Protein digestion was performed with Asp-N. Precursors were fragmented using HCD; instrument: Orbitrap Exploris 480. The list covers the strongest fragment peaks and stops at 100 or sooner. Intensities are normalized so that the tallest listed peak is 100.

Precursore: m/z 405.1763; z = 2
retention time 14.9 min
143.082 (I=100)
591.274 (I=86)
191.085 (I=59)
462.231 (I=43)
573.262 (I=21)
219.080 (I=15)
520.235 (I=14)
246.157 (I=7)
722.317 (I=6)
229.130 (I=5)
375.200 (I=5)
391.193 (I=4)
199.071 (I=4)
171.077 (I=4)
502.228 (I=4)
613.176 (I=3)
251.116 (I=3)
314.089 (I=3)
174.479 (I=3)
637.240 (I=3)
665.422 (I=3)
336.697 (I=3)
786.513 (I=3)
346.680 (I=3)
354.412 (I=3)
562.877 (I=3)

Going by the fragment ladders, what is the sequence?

The precursor appears at m/z 405.1763 with charge 2+; its neutral mass is 808.338 Da.

y fragments, read from the C-terminus, starting with one water and one proton (19.018):
y2 246.157: +227.139 = a gap (could be A + R, or L/I + N, or Q + V, in either order)
y3 375.200: +129.043 = E
y4 462.231: +87.031 = S
y5 591.274: +129.043 = E
y6 722.317: +131.043 = M
Delta (MH+ - last y): 87.03 = S

Reading, N- to C-terminus: SMESE[gap 227.139] (unresolved stretches are given as masses).

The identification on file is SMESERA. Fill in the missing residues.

RA weighs 227.138, for the gap of 227.139.
Whole peptide: calculated 808.339 Da, measured 808.338.

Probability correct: 99%
Annotation: 246.157 is y2, 375.200 is y3, 462.231 is y4, 591.274 is y5, 722.317 is y6, 219.080 is b2, 229.130 is y2-NH3, 573.262 is y5-H2O, 191.085 is a2, 502.228 is internal ESER